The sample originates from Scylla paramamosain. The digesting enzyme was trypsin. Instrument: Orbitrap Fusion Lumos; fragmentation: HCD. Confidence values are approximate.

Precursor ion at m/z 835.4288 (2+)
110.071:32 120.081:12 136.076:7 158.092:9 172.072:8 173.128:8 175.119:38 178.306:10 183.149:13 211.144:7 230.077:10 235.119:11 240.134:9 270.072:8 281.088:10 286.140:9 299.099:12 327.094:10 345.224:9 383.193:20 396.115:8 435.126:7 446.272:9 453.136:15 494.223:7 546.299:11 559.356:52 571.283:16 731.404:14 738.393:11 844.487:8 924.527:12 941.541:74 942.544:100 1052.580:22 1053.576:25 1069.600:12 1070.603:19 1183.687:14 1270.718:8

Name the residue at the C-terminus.
Arginine (R)

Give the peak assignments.
y1+	175.119
y3+	345.224
y4+	446.272
y5+	559.356
y7+	731.404
y8+	844.487
y9+	941.541
y10+	1069.600
b2+	172.072
y1-NH3+	158.092
y10-NH3+	1052.580
b3-NH3+	270.072
b4-NH3+	327.094
int PL-CO	183.149
int PL	211.144
int ND	230.077
int LGD	286.140
int PLGD	383.193
y10-NH3+ M+1	1053.576

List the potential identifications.
GNDGGSIQPLGDLTGLR - confident

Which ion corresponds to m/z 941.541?
The peak at m/z 941.541 is y9+: the last 9 residues (PLGDLTGLR), charge 1+.